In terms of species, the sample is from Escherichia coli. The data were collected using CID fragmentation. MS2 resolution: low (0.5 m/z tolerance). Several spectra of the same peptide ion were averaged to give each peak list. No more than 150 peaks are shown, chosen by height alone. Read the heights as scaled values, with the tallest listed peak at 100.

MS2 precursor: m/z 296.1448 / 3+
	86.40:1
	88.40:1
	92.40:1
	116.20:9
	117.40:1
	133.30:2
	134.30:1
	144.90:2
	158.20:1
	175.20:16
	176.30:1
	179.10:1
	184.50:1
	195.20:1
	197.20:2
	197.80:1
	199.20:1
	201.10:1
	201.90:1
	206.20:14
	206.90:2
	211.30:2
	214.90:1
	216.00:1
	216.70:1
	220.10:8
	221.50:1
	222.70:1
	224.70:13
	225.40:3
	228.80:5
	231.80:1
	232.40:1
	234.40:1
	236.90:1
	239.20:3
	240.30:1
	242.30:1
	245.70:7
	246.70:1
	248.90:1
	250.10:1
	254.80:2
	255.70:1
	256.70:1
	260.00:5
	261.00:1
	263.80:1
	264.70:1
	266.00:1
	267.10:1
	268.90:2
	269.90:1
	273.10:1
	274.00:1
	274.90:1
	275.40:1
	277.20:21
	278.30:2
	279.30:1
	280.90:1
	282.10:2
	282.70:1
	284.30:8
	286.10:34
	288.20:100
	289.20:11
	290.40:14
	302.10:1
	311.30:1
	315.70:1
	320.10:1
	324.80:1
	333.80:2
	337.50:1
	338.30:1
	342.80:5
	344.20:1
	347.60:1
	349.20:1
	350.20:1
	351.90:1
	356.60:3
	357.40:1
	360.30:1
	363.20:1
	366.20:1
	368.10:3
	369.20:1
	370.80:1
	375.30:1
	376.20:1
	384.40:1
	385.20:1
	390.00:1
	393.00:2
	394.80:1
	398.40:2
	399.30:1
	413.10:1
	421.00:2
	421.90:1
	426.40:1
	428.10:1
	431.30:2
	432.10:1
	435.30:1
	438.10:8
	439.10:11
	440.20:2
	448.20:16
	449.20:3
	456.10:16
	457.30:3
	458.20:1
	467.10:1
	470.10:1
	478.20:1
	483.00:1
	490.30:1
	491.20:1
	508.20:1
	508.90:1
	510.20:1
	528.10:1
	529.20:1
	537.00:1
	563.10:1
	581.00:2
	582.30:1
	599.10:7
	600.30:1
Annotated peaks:
y1	175.20
y2	288.20
y3	448.20
y3²⁺	224.70
b2	239.20
b3	368.10
b4	439.10
b4²⁺	220.10
b5	599.10
b6²⁺	356.60
p-H2O³⁺	290.40
b3 M+1	369.20
b4 M+1	440.20
y3 M+1	449.20
Possible identities:
* THEAC(+57.02)IR - 99%
PTMs: carbamidomethylation on C5
Elemental formula: C35H59N13O12S
Monoisotopic mass: 885.4127 Da
Backbone bonds with an ion: 5 of 6
From protein: 2-methylcitrate dehydratase (prpD, P77243)
Protein positions: 324-330
Taxon: Escherichia coli